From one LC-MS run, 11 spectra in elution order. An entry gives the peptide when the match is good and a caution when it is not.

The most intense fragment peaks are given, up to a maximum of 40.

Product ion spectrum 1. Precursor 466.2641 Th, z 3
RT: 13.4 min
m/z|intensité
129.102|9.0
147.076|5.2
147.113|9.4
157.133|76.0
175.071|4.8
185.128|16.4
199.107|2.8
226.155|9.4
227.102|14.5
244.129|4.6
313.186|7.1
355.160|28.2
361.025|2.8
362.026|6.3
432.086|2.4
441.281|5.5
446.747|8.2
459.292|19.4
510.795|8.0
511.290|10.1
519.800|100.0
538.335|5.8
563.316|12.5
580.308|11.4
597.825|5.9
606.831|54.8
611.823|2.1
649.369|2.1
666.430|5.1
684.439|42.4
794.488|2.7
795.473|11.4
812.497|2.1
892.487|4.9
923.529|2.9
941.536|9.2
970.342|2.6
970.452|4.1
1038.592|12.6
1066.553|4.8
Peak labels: 147.113 -> y1 +K | 459.292 -> y4 +PSK | 684.439 -> y6 +PK | 812.497 -> y7 +Q | 941.536 -> y8 +E | 1038.592 -> y9 +P | 519.800 -> y9 2+ | 563.316 -> y10 2+ +S | 606.831 -> y11 2+ +S | 185.128 -> b2 +AI | 129.102 -> y1-H2O | 441.281 -> y4-H2O | 666.430 -> y6-H2O | 794.488 -> y7-H2O | 795.473 -> y7-NH3 | 923.529 -> y8-H2O | 510.795 -> y9-H2O 2+ | 511.290 -> y9-NH3 2+ | 597.825 -> y11-H2O 2+ | 157.133 -> a2 | 147.076 -> SS-CO internal | 175.071 -> SS internal | 199.107 -> PE-CO internal | 226.155 -> PK internal | 227.102 -> PE internal | 313.186 -> KPS internal | 355.160 -> PEQ internal | 538.335 -> PKPSK internal | 580.308 -> PEQPK internal
Rank 1: AISSPEQPKPSKK
Estimated confidence: very strong, 99%

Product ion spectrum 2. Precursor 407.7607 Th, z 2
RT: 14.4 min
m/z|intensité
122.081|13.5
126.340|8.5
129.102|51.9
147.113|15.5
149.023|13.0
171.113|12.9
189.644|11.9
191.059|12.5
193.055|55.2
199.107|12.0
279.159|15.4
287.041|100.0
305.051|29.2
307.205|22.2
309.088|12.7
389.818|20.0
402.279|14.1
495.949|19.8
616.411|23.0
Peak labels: none
Rank 1: none found

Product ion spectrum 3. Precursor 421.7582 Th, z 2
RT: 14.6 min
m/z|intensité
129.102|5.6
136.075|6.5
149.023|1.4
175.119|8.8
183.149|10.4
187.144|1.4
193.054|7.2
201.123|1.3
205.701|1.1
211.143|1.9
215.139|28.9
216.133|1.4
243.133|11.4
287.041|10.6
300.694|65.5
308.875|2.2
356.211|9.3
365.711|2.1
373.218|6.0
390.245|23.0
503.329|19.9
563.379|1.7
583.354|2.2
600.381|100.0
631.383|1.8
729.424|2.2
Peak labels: 175.119 -> y1 +R | 390.245 -> y3 +SK | 503.329 -> y4 +I | 600.381 -> y5 +P | 300.694 -> y5 2+ | 729.424 -> y6 +E | 243.133 -> b2 +LE | 373.218 -> y3-NH3 | 583.354 -> y5-NH3 | 356.211 -> y6-H2O 2+ | 215.139 -> a2 | 183.149 -> PI-CO internal | 201.123 -> IS internal | 211.143 -> PI internal | 216.133 -> SK internal
Rank 1: LEPISKR
Estimated confidence: strong, 90%

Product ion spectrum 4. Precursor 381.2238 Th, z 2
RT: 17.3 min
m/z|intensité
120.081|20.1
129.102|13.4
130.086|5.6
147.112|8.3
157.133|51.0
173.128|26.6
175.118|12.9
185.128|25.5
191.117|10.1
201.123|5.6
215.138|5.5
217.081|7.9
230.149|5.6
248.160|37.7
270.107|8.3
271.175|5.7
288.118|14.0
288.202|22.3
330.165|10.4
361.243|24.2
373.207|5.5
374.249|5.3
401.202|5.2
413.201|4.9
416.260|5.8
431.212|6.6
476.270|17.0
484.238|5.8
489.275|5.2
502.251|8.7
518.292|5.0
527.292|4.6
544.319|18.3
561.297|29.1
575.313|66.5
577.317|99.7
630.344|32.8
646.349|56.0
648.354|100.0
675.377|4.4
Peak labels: 147.112 -> y1 +K | 248.160 -> y2 +T | 361.243 -> y3 +I | 648.354 -> y6 +SEA | 201.123 -> b2 +LS | 330.165 -> b3 +E | 401.202 -> b4 +A | 129.102 -> y1-H2O | 130.086 -> y1-NH3 | 230.149 -> y2-H2O | 630.344 -> y6-H2O | 173.128 -> a2 | 373.207 -> a4 | 270.107 -> SEA-H2O internal | 288.118 -> SEA internal
Rank 1: LSEAITK
Estimated confidence: strong, 90%

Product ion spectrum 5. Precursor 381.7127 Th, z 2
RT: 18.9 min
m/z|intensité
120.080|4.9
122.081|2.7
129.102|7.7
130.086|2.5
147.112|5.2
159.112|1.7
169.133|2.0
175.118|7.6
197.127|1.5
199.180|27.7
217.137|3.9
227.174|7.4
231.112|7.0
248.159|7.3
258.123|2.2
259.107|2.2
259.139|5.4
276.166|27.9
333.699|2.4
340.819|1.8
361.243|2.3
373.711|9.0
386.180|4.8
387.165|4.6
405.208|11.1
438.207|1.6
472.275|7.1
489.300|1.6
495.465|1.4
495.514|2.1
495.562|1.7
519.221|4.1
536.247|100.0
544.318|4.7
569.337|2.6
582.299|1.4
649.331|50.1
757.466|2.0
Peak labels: 147.112 -> y1 +K | 536.247 -> y5 | 649.331 -> y6 +I | 227.174 -> b2 +LI | 129.102 -> y1-H2O | 130.086 -> y1-NH3 | 519.221 -> y5-NH3 | 199.180 -> a2
Rank 1: LISMNGK
Estimated confidence: very weak, 30%
Alternatives: something else - moderate, 70%

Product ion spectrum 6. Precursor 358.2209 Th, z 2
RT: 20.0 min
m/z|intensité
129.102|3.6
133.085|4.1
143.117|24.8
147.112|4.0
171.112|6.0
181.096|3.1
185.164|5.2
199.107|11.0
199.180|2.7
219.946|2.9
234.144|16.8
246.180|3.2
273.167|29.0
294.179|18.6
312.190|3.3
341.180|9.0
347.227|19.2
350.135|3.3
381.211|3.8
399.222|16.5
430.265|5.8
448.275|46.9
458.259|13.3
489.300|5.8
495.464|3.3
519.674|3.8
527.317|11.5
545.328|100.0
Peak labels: 147.112 -> y1 +K | 234.144 -> y2 +S | 347.227 -> y3 +I | 448.275 -> y4 +T | 545.328 -> y5 +P | 273.167 -> y5 2+ | 171.112 -> b2 +GL | 129.102 -> y1-H2O | 430.265 -> y4-H2O | 527.317 -> y5-H2O | 143.117 -> a2 | 181.096 -> PT-H2O internal | 199.107 -> PT internal | 294.179 -> LPT-H2O internal | 312.190 -> LPT internal | 399.222 -> PTIS internal
Rank 1: GLPTISK
Estimated confidence: strong, 90%

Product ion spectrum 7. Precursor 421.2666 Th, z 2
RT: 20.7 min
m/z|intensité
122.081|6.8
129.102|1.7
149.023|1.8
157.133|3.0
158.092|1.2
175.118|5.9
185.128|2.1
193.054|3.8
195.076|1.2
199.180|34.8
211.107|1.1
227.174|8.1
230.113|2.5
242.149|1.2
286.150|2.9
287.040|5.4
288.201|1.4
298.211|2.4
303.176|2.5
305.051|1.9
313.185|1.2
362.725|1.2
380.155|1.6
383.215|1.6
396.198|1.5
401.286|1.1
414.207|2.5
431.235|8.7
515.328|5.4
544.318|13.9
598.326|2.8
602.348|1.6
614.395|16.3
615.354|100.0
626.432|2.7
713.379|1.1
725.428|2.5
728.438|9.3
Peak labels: 175.118 -> y1 +R | 303.176 -> y2 +Q | 431.235 -> y3 +Q | 544.318 -> y4 +L | 615.354 -> y5 +A | 728.438 -> y6 +I | 227.174 -> b2 +LI | 298.211 -> b3 +A | 158.092 -> y1-NH3 | 286.150 -> y2-NH3 | 414.207 -> y3-NH3 | 598.326 -> y5-NH3 | 199.180 -> a2 | 157.133 -> IA-CO internal | 185.128 -> IA internal | 242.149 -> LQ internal | 313.185 -> ALQ internal
Rank 1: LIALQQR
Estimated confidence: very strong, 98%

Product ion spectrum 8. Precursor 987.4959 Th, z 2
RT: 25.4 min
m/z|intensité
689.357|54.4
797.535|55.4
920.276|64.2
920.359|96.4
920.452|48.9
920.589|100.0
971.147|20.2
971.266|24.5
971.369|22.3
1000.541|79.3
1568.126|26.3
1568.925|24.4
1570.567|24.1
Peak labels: 689.357 -> y6 | 1000.541 -> y9 +PLT
Rank 1: QSQNSTSIQPLTPSFNPK
Estimated confidence: weak, 60%
Alternatives: something else - weak, 40%

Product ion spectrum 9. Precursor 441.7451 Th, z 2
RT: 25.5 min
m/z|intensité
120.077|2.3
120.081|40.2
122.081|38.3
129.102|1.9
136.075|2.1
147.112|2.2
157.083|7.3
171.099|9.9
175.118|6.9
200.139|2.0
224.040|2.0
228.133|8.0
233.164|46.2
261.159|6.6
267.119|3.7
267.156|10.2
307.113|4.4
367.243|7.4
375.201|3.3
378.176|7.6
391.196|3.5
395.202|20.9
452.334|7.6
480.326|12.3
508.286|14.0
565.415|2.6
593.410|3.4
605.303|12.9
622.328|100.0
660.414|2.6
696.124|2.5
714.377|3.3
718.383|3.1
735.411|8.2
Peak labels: 175.118 -> y1 +R | 395.202 -> y3 +YG | 508.286 -> y4 +L | 622.328 -> y5 +N | 735.411 -> y6 +I | 261.159 -> b2 +FI | 375.201 -> b3 +N | 378.176 -> y3-NH3 | 605.303 -> y5-NH3 | 718.383 -> y6-NH3 | 233.164 -> a2 | 200.139 -> IN-CO internal | 228.133 -> IN internal | 391.196 -> NLY internal | 120.081 -> imm. F | 136.075 -> imm. Y
Rank 1: FINLYGR
Estimated confidence: strong, 85%
Alternatives: something else - very weak, 15%

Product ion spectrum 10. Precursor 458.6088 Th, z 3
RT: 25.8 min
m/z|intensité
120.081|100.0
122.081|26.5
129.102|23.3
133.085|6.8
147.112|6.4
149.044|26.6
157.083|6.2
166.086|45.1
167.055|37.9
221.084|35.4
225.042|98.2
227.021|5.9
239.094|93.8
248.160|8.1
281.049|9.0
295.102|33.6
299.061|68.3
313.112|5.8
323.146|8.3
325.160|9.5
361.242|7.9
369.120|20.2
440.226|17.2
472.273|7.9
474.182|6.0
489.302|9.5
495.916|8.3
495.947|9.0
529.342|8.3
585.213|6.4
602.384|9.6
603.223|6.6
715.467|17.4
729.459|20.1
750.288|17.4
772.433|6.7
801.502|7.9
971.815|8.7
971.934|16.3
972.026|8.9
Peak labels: 147.112 -> y1 +K | 248.160 -> y2 +T | 361.242 -> y3 +L | 489.302 -> y4 +Q | 602.384 -> y5 +I | 715.467 -> y6 +L | 772.433 -> b7 | 129.102 -> y1-H2O | 472.273 -> y4-NH3 | 120.081 -> imm. F
Rank 1: FKPSAQLIQLTK
Estimated confidence: strong, 95%

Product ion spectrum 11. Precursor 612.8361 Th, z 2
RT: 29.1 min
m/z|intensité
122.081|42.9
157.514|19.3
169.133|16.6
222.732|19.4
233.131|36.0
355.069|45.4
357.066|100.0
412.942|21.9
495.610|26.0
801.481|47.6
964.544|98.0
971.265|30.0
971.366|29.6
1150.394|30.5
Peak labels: 801.481 -> y7 | 964.544 -> y8 +Y | 233.131 -> a2
Rank 1: M[Oxidation]LYLLNSLNK
Estimated confidence: weak, 60%
Alternatives: something else - weak, 40%

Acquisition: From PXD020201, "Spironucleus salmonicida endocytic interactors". The origin of the sample is Spironucleus salmonicida. Native anti-HA co-immunoprecipitation from wild-type and HA-CHC transgenic S. salmonicida trophozoites without cross-linking; SDS-PAGE, Instant blue staining, in-gel trypsin digestion; label-free LC-MS/MS on Orbitrap Fusion Lumos; Scaffold spectral-count filtering. Conditions of this sample: extract: native anti-HA co-immunoprecipitation eluate. Digest: trypsin. Mass spectrometer used: Orbitrap Fusion Lumos.